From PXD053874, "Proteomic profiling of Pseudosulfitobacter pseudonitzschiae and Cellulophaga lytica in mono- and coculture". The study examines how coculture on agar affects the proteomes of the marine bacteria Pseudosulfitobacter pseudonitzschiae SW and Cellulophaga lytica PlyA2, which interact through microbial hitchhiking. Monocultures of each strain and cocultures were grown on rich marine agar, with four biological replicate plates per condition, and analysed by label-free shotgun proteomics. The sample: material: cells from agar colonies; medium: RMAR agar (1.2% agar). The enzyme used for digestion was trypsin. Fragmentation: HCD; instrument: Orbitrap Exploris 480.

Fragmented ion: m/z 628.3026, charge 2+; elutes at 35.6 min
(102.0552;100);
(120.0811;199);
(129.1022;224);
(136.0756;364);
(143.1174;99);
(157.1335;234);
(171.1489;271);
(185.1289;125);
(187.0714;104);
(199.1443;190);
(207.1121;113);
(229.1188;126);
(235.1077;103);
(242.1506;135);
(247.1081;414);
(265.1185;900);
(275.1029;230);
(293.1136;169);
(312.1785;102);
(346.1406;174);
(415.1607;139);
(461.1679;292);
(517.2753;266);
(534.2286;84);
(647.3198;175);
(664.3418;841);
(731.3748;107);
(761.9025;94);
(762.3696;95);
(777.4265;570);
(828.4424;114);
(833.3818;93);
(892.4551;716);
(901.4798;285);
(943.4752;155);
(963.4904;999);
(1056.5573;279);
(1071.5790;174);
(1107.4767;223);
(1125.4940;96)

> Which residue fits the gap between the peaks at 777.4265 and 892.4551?
Between the peaks lies a gap of 115.0286, matching aspartate (D), for which the residue mass is 115.0269.

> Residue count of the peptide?
Its length is 10 residues.

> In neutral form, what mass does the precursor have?
M = (m/z − 1.00728) × 2 = 1254.591 Da.

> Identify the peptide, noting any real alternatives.
1. EYADLFRDNL: 0.99

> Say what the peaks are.
a1 102.06; Imm-F 120.08; Imm-Y 136.08; int AD 187.07; int YA-28 207.11; y2-17 229.12; int YA 235.11; a2 265.12; b2-18 275.10; b2 293.11; b3-18 346.14; b4-18 461.17; y4 517.28; y5-17 647.32; y5 664.34; y6 777.43; y7 892.46; y8 963.49; b9-17 1107.48

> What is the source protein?
ATP-dependent dethiobiotin synthetase BioD (bioD, F0RER1, Cellulophaga lytica), residues 195 to 204.

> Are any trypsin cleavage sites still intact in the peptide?
1 skipped, after R7.

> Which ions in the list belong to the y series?
y4, y5, y6, y7 and y8.